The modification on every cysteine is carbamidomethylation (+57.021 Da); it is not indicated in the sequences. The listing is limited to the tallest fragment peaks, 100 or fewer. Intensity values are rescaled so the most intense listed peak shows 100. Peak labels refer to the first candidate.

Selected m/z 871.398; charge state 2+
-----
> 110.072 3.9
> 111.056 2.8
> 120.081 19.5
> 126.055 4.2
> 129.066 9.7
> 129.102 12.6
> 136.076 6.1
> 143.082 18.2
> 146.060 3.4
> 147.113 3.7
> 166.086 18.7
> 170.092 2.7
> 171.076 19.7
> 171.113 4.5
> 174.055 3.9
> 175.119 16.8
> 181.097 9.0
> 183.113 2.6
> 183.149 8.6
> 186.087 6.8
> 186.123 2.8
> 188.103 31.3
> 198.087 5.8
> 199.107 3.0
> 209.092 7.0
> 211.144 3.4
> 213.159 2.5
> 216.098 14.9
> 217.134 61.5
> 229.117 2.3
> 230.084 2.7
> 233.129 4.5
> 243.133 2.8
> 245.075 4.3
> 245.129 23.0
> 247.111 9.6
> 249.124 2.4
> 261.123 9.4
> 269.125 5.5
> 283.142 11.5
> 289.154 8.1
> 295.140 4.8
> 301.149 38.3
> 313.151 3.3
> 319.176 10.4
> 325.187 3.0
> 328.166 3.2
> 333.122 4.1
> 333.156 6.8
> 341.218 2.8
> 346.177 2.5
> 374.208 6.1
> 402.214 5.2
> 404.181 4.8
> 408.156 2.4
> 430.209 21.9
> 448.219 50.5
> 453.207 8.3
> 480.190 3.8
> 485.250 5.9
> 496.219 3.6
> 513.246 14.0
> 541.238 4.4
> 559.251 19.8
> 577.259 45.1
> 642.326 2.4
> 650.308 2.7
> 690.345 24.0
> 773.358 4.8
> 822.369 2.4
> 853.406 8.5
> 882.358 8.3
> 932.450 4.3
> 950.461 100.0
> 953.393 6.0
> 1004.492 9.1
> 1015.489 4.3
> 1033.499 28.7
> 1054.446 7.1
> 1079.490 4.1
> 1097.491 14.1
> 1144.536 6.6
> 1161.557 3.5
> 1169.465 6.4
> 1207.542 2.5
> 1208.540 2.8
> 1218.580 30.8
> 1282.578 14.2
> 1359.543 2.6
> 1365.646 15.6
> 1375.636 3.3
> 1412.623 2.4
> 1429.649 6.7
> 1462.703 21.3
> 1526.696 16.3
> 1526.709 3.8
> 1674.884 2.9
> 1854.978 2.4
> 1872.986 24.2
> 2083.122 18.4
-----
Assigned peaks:
m/z 147.11: y1
m/z 301.15: y3
m/z 448.22: y4
m/z 577.26: y5
m/z 690.35: y6
m/z 853.41: y7
m/z 950.46: y8
m/z 1097.49: y9
m/z 1282.58: y11
m/z 1429.65: y12
m/z 1526.70: y13
m/z 216.10: b2
m/z 313.15: b3
m/z 129.10: y1-H2O
m/z 186.12: y2-H2O
m/z 283.14: y3-H2O
m/z 430.21: y4-H2O
m/z 559.25: y5-H2O
m/z 932.45: y8-H2O
m/z 1033.50: y9-CH4SO
m/z 1079.49: y9-H2O
m/z 1161.56: y10-CH4SO
m/z 1207.54: y10-H2O
m/z 1208.54: y10-NH3
m/z 1218.58: y11-CH4SO
m/z 1365.65: y12-CH4SO
m/z 1412.62: y12-NH3
m/z 1462.70: y13-CH4SO
m/z 198.09: b2-H2O
m/z 295.14: b3-H2O
m/z 188.10: a2
m/z 171.11: int TP-CO
m/z 181.10: int TP-H2O
m/z 186.09: int GQ
m/z 199.11: int TP
m/z 217.13: int PF-CO
m/z 233.13: int PY-CO
m/z 243.13: int IE
m/z 245.13: int PF
m/z 261.12: int PY
m/z 328.17: int TPF-H2O
m/z 333.12: int GQM[Oxidation]
m/z 333.16: int FGQ
m/z 346.18: int TPF
m/z 374.21: int PYI
m/z 408.16: int M[Oxidation]PY
m/z 480.19: int FGQM[Oxidation]
m/z 120.08: F immonium
m/z 136.08: Y immonium
Sequence: NTPFGQM[Oxidation]PYIEFD[Dehydrated]GK
Probability correct: 85%
Modifications: oxidation on M7 and dehydration on D13
Monoisotopic mass: 1740.7818 Da
Explained intensity: 68%
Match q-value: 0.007
Neutral mass: 1740.781 Da

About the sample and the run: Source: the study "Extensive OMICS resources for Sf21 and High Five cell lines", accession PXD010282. Species listed for the study: Spodoptera frugiperda and Trichoplusia ni. The sample: strain: Sf21; material: cells; extract: tryptic peptides, high pH reversed-phase prefractionated; method: MaxQuant Andromeda peak list, HCD FTMS. The proteins underwent trypsin digestion. Peaks come from MaxQuant's processed lists, in which most multiply charged fragments are given as 1+.